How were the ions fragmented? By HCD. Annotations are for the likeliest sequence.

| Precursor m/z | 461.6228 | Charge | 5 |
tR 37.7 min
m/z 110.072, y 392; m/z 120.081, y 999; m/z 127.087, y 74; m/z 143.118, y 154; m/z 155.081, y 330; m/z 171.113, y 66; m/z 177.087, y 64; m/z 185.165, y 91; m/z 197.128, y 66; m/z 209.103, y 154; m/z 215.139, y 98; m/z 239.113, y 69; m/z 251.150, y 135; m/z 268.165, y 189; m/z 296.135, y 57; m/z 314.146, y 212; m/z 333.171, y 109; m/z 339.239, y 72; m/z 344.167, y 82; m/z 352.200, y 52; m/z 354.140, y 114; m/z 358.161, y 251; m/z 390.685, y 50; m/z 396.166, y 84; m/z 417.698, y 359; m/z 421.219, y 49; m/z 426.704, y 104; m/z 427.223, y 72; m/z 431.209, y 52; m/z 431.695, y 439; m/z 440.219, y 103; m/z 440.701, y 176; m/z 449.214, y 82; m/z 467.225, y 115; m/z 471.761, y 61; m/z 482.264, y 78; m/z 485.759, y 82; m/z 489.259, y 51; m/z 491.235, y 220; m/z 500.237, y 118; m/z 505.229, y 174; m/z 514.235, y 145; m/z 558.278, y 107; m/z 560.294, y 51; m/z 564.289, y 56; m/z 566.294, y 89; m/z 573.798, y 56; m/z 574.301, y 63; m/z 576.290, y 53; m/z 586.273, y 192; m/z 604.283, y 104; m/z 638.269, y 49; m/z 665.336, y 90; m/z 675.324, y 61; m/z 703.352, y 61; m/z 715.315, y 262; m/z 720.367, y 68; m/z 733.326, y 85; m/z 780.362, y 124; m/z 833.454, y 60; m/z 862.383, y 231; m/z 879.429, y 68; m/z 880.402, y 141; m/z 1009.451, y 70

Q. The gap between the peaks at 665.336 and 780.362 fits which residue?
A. They sit 115.026 apart, and that matches aspartate (D) (residue mass 115.027).

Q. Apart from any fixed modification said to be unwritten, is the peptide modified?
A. Negative.

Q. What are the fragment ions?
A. y2 +AS = 177.087, y3 +H = 314.146, y5 +HI = 564.289, y6 +T = 665.336, y6^2 = 333.171, y7 +D = 780.362, y7^2 = 390.685, y8 +V = 879.429, y8^2 = 440.219, y11^2 +PGL = 573.798, b4 = 467.225, b5 +H = 604.283, b6 +E = 733.326, b7 +F = 880.402, b7^2 = 440.701, b8^2 +F = 514.235, y3-H2O = 296.135, y8-H2O^2 = 431.209, b4-H2O = 449.214, b5-H2O = 586.273, b6-H2O = 715.315, b6-H2O^2 = 358.161, b7-H2O = 862.383, b7-H2O^2 = 431.695, b8-H2O = 1009.451, b8-H2O^2 = 505.229, a2 = 215.139, a5 = 576.290, int PG-CO = 127.087, int GL-CO = 143.118, int PG = 155.081, int GL = 171.113, int HA = 209.103, int TH = 239.113, int HI = 251.150, int PGL = 268.165, int THI = 352.200, int DTH = 354.140, int PGLVD = 482.264, int THIH = 489.259, Imm-H = 110.072, Imm-F = 120.081, y11^2+i = 574.301

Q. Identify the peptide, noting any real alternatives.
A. ELSHHEFFMPGLVDTHIHAS
Est. probability: 99%
Lower-ranked matches: none found

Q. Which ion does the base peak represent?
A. m/z 120.081 is due to Imm-F, that is, the immonium ion of phenylalanine.

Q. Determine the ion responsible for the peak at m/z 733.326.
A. Assignment for m/z 733.326: b6, i.e. the first 6 residues (ELSHHE), charge 1+.

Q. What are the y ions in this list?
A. y2, y3, y5, y6, y7, y8 and y11.